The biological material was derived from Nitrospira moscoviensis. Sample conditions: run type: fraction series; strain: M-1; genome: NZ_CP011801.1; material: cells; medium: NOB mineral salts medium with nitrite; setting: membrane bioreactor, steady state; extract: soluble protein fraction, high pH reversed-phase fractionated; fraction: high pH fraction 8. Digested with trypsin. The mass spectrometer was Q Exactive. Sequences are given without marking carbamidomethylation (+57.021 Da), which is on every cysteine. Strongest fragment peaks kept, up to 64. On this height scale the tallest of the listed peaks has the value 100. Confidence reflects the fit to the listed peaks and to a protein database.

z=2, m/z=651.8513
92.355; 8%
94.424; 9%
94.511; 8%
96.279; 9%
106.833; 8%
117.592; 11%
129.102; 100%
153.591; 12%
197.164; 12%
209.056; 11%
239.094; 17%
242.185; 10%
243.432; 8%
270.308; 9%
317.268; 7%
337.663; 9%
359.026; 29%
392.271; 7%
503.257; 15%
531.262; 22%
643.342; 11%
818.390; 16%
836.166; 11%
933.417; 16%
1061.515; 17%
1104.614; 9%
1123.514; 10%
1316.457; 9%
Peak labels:
503.257,y_4
818.390,y_7
933.417,y_8
1061.515,y_9
531.262,y_9++
242.185,b_2
643.342,p-NH3++
What it could be:
#1 KIKDSLDQAER | good, 90%
PTMs: none
Formula: C54H95N17O20
Precursor error: -4.5 ppm
Backbone bonds with an ion: 4 of 10
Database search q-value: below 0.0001
Neutral mass: 1301.688 Da